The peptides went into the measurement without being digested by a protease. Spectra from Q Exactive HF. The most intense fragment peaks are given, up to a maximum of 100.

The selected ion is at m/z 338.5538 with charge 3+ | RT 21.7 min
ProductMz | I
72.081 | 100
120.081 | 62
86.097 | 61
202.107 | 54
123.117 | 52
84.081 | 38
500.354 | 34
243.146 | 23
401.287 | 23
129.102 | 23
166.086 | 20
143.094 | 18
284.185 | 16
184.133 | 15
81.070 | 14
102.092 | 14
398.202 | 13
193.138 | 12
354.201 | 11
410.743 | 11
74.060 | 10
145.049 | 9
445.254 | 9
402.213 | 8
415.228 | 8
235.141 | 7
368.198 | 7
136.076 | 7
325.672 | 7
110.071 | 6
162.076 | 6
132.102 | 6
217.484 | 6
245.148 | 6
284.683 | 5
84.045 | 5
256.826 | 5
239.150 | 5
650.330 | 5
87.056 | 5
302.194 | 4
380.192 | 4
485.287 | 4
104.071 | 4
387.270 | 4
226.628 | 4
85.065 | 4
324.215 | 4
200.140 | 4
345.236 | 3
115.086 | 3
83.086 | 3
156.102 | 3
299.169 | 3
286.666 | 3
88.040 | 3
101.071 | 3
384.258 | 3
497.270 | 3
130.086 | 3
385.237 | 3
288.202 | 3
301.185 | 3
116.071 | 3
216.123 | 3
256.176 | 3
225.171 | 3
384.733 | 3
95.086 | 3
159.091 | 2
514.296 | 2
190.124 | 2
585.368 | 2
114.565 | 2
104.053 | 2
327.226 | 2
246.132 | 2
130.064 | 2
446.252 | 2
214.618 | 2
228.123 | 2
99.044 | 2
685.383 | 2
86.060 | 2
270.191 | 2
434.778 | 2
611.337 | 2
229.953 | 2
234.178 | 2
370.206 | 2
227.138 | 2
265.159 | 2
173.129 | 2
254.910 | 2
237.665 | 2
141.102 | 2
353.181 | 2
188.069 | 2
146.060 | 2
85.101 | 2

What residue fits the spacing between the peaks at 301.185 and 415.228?
Here the gap is 114.043, a match for asparagine (N) with its residue mass of 114.043.

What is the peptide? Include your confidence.
KATNVVRLL, 99%

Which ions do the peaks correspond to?
immonium V = 72.081, immonium L/I = 86.097, immonium K-NH3 = 84.081, y4 = 500.354, y3 = 401.287, b4-NH3 = 398.202, immonium T = 74.060, b4 = 415.228, y1 = 132.102, immonium N = 87.056, b2 = 200.140, y3-NH3 = 384.258, b5-NH3 = 497.270, b7^2 = 385.237, b3 = 301.185, b5 = 514.296